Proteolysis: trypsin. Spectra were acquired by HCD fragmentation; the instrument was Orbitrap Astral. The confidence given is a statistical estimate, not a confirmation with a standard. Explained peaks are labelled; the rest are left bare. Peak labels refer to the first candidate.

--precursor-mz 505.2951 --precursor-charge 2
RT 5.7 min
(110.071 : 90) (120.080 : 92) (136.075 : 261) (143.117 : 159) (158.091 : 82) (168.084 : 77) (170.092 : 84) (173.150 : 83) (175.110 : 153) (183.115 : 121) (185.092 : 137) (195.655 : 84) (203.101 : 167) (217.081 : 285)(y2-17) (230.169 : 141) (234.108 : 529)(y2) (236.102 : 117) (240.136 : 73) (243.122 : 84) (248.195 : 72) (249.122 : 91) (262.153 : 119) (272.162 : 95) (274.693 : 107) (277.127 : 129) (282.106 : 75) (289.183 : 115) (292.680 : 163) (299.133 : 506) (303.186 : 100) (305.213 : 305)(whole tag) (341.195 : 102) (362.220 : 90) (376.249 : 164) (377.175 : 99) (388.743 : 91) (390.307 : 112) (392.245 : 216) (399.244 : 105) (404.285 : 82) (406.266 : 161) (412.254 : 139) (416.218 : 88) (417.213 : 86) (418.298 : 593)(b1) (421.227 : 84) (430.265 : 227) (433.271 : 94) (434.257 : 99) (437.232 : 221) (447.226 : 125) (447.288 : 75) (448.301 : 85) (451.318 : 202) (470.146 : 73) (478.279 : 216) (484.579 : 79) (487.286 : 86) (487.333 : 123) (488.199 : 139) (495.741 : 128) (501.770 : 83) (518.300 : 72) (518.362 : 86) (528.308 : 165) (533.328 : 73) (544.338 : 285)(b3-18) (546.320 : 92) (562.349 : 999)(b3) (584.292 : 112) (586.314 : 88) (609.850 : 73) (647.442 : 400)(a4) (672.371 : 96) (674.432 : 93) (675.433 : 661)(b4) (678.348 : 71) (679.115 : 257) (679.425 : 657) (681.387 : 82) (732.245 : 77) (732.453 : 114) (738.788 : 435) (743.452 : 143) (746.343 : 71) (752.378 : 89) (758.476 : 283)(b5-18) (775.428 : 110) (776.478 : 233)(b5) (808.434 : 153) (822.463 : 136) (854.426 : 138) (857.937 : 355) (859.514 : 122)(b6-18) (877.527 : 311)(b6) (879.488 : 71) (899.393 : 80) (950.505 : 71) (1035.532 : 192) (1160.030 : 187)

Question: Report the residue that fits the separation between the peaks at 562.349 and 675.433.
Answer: Delta = 113.084; match: leucine or isoleucine (L/I) (residue mass 113.084).

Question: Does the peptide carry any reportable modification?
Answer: Yes. Modification(s): a TMTpro tag on the N-terminus.

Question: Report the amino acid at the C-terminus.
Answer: Asparagine (N).

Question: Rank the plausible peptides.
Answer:
1. [TMTpro]-LSGLTTN 90%

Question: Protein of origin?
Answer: Protein NDRG3 (NDRG3, Q9UGV2), residues 178 to 184.

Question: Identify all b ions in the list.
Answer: b1, b3, b4, b5 and b6.